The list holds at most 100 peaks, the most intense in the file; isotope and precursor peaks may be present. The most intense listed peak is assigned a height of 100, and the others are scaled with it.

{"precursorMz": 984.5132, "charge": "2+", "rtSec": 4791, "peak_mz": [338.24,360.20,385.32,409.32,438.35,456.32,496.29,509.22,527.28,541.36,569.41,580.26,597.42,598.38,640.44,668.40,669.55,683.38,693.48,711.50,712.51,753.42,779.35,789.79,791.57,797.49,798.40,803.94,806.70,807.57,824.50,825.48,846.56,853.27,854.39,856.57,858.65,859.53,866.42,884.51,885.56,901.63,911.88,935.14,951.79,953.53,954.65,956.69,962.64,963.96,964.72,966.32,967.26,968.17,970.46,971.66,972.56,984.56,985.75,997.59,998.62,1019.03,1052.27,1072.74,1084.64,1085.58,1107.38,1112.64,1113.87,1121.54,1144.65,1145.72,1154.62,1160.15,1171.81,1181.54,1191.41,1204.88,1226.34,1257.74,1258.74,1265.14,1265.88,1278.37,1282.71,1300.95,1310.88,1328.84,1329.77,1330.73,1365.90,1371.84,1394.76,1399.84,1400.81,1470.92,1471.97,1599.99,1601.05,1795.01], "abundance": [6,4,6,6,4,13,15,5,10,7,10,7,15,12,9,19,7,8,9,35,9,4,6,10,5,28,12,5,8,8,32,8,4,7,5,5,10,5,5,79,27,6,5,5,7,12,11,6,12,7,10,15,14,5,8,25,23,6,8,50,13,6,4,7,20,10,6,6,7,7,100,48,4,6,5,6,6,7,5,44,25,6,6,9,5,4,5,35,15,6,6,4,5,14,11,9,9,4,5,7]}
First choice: LPSAEAAALFLSEATSAYR
ID confidence: probable
Modified residues: none
Chemical formula: C88H138N22O29
Monoisotopic mass: 1967.0000 Da
Share of listed intensity explained: 66%
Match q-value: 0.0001
Source protein: Uncharacterized protein (Tb11.18.0009, Q386U1)
Explained peaks: 338.24 y2, 409.32 y3, 496.29 y4, 541.36 a6, 569.41 b6, 597.42 y5, 640.44 b7, 668.40 y6, 669.55 y6 13C, 683.38 a8, 693.48 b8-H2O, 711.50 b8, 712.51 b8 13C, 797.49 y7, 798.40 y7 13C, 824.50 b9, 825.48 b9 13C, 866.42 y8-H2O, 884.51 y8, 885.56 y8 13C, 953.53 b10-H2O, 971.66 b10, 997.59 y9, 998.62 y9 13C, 1084.64 b11, 1085.58 b11 13C, 1144.65 y10, 1145.72 y10 13C, 1171.81 b12, 1257.74 y11, 1258.74 y11 13C, 1282.71 b13-H2O, 1310.88 y12-H2O, 1328.84 y12, 1329.77 y12 13C, 1371.84 b14, 1399.84 y13, 1400.81 y13 13C, 1470.92 y14, 1471.97 y14 13C, 1599.99 y15, 1601.05 y15 13C

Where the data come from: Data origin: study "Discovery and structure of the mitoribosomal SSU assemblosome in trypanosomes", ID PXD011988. organism=Trypanosoma brucei brucei TREU927. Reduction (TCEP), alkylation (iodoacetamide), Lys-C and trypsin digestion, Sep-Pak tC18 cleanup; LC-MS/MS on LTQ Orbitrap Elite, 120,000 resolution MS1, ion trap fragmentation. Conditions of this sample: strain: TREU927; material: affinity-purified mitoribosomal small subunit assembly intermediate. Peptides were produced with trypsin as the protease. Instrument: LTQ Orbitrap Elite. Low-resolution MS/MS; allow 0.5 m/z on fragment masses.